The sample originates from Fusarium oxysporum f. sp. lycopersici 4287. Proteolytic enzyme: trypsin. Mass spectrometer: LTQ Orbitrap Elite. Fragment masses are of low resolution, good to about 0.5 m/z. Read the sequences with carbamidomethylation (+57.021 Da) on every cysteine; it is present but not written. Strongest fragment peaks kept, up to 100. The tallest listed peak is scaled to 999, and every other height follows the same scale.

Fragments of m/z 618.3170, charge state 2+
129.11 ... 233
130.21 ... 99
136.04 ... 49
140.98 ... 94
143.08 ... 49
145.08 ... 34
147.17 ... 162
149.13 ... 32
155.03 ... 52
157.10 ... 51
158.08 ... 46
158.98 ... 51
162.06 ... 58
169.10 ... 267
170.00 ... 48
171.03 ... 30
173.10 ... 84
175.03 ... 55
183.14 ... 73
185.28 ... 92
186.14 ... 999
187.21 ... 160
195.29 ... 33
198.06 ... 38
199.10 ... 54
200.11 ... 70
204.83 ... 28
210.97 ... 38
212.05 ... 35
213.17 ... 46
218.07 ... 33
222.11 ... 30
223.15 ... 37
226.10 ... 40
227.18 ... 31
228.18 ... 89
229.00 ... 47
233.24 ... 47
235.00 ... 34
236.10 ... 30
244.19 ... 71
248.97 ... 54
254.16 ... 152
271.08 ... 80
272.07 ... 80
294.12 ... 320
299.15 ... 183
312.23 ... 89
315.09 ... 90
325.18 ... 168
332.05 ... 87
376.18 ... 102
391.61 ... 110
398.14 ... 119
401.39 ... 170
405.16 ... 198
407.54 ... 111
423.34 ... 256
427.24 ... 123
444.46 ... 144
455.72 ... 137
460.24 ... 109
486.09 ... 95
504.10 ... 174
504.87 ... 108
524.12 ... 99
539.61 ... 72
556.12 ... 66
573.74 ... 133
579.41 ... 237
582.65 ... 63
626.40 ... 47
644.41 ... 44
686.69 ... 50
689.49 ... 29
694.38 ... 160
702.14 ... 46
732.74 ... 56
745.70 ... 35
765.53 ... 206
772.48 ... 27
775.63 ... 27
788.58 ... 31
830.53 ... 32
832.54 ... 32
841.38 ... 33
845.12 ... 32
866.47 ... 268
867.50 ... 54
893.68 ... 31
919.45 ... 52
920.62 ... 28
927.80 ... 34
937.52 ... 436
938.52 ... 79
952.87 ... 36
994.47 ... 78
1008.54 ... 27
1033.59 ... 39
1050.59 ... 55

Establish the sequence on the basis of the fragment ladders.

The precursor is at m/z 618.3170, its charge is 2+, and its neutral mass is 1234.619 Da.

Series: y; read from: C-terminus; start: water plus a proton (19.018):
y1 147.17: +128.15 = K/Q
y2 294.12: +146.95 = F
y3 423.34: +129.22 = E
y ion 579.41: +156.07 = perhaps R, or G + V (order unknown)
y ion 694.38: +114.97 = D
y ion 765.53: +71.15 = A
y ion 866.47: +100.94 = T
y ion 937.52: +71.05 = A
y ion 1050.59: +113.07 = L/I
Remainder from the last y ion to MH+: 185.04 = perhaps A + N, or G + K/Q (order unknown)

b ions in order from the N-terminus, measured from a proton (1.007):
b2 186.14: +185.13 = perhaps A + N, or G + K/Q (order unknown)
b3 299.15: +113.01 = L/I

These singly charged ions give only part of the sequence: (185.13 Da)LATAD(156.07 Da)EF(K/Q). Read L as L or I.

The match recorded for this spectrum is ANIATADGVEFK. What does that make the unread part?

Gap 185.13 -> AN (185.080)
Gap 156.07 -> GV (156.090)
Calculated mass 1234.619 Da; observed 1234.619 Da.

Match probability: 0.99
Peak labels: 129.11 (y1-H2O) | 147.17 (y1) | 169.10 (b2-NH3) | 186.14 (b2) | 294.12 (y2) | 299.15 (b3) | 423.34 (y3) | 579.41 (y5) | 694.38 (y6) | 765.53 (y7) | 866.47 (y8) | 867.50 (y8 isotope) | 919.45 (y9-H2O) | 920.62 (y9-H2O isotope) | 937.52 (y9) | 938.52 (y9 isotope) | 1033.59 (y10-NH3) | 1050.59 (y10)